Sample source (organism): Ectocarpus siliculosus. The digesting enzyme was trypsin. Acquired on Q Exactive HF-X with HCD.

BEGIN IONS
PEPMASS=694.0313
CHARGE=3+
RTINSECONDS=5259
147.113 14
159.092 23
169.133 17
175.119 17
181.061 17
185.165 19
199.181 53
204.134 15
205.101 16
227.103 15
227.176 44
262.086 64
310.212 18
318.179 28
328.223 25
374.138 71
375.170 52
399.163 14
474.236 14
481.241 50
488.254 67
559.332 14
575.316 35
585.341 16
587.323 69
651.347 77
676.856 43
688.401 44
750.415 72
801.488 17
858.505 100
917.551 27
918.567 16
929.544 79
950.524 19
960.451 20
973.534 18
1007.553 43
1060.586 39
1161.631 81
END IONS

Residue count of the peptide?
19 residues in total.

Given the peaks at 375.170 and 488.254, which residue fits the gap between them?
Gap 113.084: leucine or isoleucine (L/I), residue mass 113.084.

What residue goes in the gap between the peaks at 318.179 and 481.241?
The match is tyrosine (Y): gap 163.062, residue mass 163.063.

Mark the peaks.
651.347 y6, 750.415 y7, 374.138 internal PEM(ox), 587.323 b5, 488.254 b4, 262.086 b2, 375.170 b3, 481.241 y4, 1007.553 y10, 318.179 y3, 960.451 b8, 950.524 y9, 310.212 internal IVP, 204.134 y2, 147.113 y1, 559.332 a5

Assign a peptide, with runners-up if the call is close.
NM(ox)LIVPEM(ox)IGSIVGIYNGK [99%]

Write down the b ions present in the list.
b2, b3, b4, b5 and b8.